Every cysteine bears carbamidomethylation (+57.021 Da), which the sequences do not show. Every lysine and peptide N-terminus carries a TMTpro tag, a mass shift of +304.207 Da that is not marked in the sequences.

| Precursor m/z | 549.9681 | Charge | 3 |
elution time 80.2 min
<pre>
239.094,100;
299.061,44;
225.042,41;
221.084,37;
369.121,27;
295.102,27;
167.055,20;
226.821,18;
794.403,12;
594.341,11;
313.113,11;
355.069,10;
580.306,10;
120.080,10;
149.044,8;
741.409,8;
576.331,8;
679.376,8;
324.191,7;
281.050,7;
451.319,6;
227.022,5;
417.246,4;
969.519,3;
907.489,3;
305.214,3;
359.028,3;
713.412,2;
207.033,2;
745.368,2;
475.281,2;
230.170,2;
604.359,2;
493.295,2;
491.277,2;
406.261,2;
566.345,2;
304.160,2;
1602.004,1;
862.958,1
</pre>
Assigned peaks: y2 +ER = 304.160, y3 +I = 417.246, y4 +Y = 580.306, y5 +V = 679.376, y6 +D = 794.403, y7 +L = 907.489, b1 +T = 406.261, b2 +S = 493.295, b3 +T = 594.341, b4 +F = 741.409, b6 +LD = 969.519, b2-18 = 475.281, b3-18 = 576.331, a3 = 566.345, a4 = 713.412, F immonium = 120.080, whole tag = 305.214
Hits:
1. TSTFLDVYIER (confidence 0.99)
Modifications: only the fixed ones; Chemical formula: C69[13C]7H119N15[15N]2O23; Precursor error: -0.9 ppm; Share of listed intensity explained: 19%; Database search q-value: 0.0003

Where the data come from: Digestion was done with trypsin. Measurements were performed with Orbitrap Fusion Lumos as the instrument.